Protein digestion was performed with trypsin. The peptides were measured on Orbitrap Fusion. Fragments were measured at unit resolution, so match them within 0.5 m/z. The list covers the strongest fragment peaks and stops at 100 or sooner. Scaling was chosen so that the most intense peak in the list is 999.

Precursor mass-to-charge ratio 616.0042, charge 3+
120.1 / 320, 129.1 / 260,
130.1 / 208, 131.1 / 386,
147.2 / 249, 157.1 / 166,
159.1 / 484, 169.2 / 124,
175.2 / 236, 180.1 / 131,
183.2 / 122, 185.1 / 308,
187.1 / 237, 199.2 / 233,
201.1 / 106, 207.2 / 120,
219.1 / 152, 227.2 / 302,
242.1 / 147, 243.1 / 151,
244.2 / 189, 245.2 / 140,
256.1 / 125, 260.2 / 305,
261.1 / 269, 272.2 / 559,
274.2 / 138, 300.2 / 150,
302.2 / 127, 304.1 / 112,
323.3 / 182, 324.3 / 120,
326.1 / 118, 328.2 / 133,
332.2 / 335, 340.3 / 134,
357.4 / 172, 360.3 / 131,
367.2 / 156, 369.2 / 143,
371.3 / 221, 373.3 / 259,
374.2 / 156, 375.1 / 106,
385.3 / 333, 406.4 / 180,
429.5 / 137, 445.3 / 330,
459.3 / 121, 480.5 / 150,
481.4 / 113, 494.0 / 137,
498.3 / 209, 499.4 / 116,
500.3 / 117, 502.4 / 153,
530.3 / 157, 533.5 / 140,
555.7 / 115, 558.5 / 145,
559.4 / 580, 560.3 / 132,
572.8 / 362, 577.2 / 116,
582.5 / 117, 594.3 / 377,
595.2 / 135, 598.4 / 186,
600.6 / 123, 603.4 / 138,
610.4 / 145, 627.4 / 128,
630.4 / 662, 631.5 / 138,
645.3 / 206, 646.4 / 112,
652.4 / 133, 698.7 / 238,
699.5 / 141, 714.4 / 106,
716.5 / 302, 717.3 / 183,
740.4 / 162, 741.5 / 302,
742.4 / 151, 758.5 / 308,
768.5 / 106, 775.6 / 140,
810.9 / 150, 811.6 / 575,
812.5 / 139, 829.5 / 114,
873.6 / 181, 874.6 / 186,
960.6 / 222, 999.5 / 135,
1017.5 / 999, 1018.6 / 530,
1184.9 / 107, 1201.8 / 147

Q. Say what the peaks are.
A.
m/z 1017.5: y10+
m/z 630.4: y6+
m/z 559.4: y5+
m/z 272.2: b3+
m/z 1018.6: y10+ iso1
m/z 159.1: b2+
m/z 131.1: a2+
m/z 385.3: b4+
m/z 758.5: y7+
m/z 260.2: y2+
m/z 741.5: y7-NH3+
m/z 716.5: b7+
m/z 129.1: y1-H2O+
m/z 373.3: y3+
m/z 147.2: y1+
m/z 960.6: y9+
m/z 498.3: b5+
m/z 645.3: b6+
m/z 244.2: a3+
m/z 873.6: y8+
m/z 740.4: y7-H2O+
m/z 367.2: b4-H2O+
m/z 502.4: y4+
m/z 742.4: y7-NH3+ iso1
m/z 631.5: y6+ iso1
m/z 560.3: y5+ iso1
m/z 627.4: b6-H2O+
m/z 829.5: b8+
m/z 646.4: b6+ iso1

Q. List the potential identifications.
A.
1. SALLLM(+15.99)AIGSDQAGEILK (0.99)